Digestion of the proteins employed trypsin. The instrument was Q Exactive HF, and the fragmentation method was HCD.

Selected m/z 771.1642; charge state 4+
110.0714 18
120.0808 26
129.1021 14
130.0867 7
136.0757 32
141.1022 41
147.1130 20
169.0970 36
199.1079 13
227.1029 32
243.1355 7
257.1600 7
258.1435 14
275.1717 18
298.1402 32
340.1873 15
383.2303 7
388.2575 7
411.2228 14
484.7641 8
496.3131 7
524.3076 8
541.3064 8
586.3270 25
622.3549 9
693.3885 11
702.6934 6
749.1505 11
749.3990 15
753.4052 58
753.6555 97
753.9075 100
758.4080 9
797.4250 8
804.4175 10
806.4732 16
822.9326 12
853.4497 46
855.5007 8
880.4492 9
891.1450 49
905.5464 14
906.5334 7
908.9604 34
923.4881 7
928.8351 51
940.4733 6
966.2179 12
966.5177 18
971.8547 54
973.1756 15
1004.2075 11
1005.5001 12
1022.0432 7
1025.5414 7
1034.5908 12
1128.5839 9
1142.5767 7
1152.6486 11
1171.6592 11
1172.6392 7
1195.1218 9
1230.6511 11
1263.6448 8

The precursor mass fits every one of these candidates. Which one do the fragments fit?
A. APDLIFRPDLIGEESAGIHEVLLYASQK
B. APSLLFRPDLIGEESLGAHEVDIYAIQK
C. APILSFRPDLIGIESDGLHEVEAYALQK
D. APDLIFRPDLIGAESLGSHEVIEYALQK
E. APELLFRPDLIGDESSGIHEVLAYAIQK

(E)
The b and y ion matches total 8 for A, 8 for B, 10 for C, 9 for D and 28 for E.

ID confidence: 0.99
Peak labels:
m/z 110.0714: immonium H
m/z 120.0808: immonium F
m/z 129.1021: y1-H2O+
m/z 130.0867: y1-NH3+
m/z 136.0757: immonium Y
m/z 141.1022: a2+
m/z 147.1130: y1+
m/z 169.0970: b2+
m/z 199.1079: int(PE-CO)
m/z 227.1029: int(PE)
m/z 243.1355: int(EL)
m/z 257.1600: y2-H2O+
m/z 258.1435: y2-NH3+
m/z 275.1717: y2+
m/z 298.1402: b3+
m/z 340.1873: int(PEL)
m/z 383.2303: a4+
m/z 388.2575: y3+
m/z 411.2228: b4+
m/z 496.3131: a5+
m/z 524.3076: b5+
m/z 586.3270: y10++
m/z 622.3549: y5+
m/z 693.3885: y6+
m/z 749.3990: y14-H2O++
m/z 753.4052: y27++++
m/z 753.6555: y27++++ M+1
m/z 753.9075: y27++++ M+2
m/z 758.4080: y14++
m/z 804.4175: y22+++
m/z 806.4732: y7+
m/z 822.9326: y15++
m/z 853.4497: y23+++
m/z 880.4492: y16++
m/z 891.1450: y24+++
m/z 905.5464: y8+
m/z 906.5334: b8-H2O+
m/z 908.9604: y17++
m/z 928.8351: y25+++
m/z 971.8547: y26+++
m/z 1004.2075: y27+++
m/z 1022.0432: y19++
m/z 1034.5908: y9+
m/z 1152.6486: b10+
m/z 1171.6592: y10+
m/z 1195.1218: b22++
m/z 1230.6511: b23++